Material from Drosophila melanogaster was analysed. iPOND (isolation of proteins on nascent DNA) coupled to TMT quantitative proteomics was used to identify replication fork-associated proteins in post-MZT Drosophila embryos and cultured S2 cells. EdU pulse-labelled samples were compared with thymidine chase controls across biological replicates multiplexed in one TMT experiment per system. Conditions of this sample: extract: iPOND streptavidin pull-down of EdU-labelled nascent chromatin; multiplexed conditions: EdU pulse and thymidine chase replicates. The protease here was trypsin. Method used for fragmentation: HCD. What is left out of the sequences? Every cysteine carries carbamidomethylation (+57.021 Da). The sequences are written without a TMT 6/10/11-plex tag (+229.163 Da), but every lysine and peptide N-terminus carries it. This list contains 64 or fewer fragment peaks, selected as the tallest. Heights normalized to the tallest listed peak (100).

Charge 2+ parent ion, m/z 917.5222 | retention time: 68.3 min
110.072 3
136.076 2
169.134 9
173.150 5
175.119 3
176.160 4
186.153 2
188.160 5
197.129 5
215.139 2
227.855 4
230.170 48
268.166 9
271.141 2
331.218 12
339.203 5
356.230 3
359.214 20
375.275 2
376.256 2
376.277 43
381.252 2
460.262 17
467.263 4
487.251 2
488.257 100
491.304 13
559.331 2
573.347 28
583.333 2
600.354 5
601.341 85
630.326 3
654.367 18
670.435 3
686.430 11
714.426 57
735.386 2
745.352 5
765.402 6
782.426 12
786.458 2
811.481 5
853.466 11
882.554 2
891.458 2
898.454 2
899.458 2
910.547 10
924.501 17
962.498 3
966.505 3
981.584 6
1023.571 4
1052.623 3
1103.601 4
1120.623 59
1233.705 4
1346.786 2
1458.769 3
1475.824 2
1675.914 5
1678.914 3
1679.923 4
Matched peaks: y1 +K = 376.277 | y2 +D = 491.304 | y3 +Y = 654.367 | y4 +Q = 782.426 | y5 +A = 853.466 | y6 +A = 924.501 | y7 +V = 1023.571 | y8 +P = 1120.623 | y9 +I = 1233.705 | y10 +I = 1346.786 | y11 +E = 1475.824 | b1 +E = 359.214 | b2 +E = 488.257 | b3 +I = 601.341 | b4 +I = 714.426 | b5 +P = 811.481 | b6 +V = 910.547 | b7 +A = 981.584 | b8 +A = 1052.623 | b11 +QYD = 1458.769 | y4-NH3 = 765.402 | y8-NH3 = 1103.601 | b3-H2O = 583.333 | a1 = 331.218 | a2 = 460.262 | a3 = 573.347 | a4 = 686.430 | a6 = 882.554 | internal PV-CO = 169.134 | internal PV = 197.129 | internal PVA = 268.166 | internal AAQ = 271.141 | internal PVAA = 339.203 | internal IPVA = 381.252 | internal PVAAQ = 467.263 | internal PVAAQY = 630.326 | imm(Y) = 136.076 | cleaved tag = 230.170
Possible identities:
* EEIIPVAAQYDK | 0.99
Mods: only the fixed ones
Theoretical neutral mass: 1833.0290 Da
Matched intensity: 89%
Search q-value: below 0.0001
Neutral mass: 1833.030 Da